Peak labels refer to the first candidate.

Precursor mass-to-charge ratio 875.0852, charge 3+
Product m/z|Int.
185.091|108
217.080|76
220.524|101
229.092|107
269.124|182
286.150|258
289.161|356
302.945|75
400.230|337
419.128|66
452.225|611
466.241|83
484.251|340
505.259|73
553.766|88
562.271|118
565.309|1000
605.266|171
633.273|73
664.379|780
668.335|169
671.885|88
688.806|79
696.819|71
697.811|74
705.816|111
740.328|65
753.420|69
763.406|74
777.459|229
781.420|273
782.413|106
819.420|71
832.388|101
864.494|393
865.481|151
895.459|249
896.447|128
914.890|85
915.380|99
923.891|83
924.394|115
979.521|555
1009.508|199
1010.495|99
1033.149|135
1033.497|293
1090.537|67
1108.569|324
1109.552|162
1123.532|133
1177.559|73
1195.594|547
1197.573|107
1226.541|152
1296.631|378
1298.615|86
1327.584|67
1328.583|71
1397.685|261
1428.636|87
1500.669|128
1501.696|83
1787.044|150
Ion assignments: 185.091 [internal PS], 217.080 [internal SE], 229.092 [internal NN], 269.124 [b2-NH3], 286.150 [b2], 289.161 [y2], 452.225 [y3], 466.241 [b4-H2O], 484.251 [b4], 505.259 [b9++], 553.766 [b10-NH3++], 562.271 [b10++], 565.309 [y4], 605.266 [b11-NH3++], 664.379 [y5], 668.335 [b6], 705.816 [b13-H2O++], 753.420 [a7], 763.406 [b7-H2O], 777.459 [y6], 781.420 [b7], 864.494 [y7], 895.459 [b8], 914.890 [b17-H2O++], 915.380 [b17-NH3++], 923.891 [b17++], 924.394 [b17++ 13C], 979.521 [y8], 1009.508 [b9], 1090.537 [y9-H2O], 1108.569 [y9], 1123.532 [b10], 1195.594 [y10], 1226.541 [b11], 1296.631 [y11], 1327.584 [b12], 1328.583 [b12 13C], 1397.685 [y12], 1428.636 [b13]
Call: ERPTPSLNNNCTTSEDSLVLYNR
Certainty: firm
Cleavages seen: 18 of 22 | From protein: Bifunctional glutamate/proline--tRNA ligase (EPRS1, P07814) | Organism: Homo sapiens | Neutral mass: 2622.234 Da

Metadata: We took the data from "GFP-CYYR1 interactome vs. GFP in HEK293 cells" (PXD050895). The sample material stems from Homo sapiens. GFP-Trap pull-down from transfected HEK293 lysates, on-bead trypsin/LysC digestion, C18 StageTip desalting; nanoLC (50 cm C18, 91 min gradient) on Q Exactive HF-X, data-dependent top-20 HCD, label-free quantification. Sample details: strain: HEK293; material: cell lysate; extract: GFP-Trap affinity pull-down. Proteins were digested with trypsin. Fragmentation was carried out by HCD, with Q Exactive HF-X as the instrument.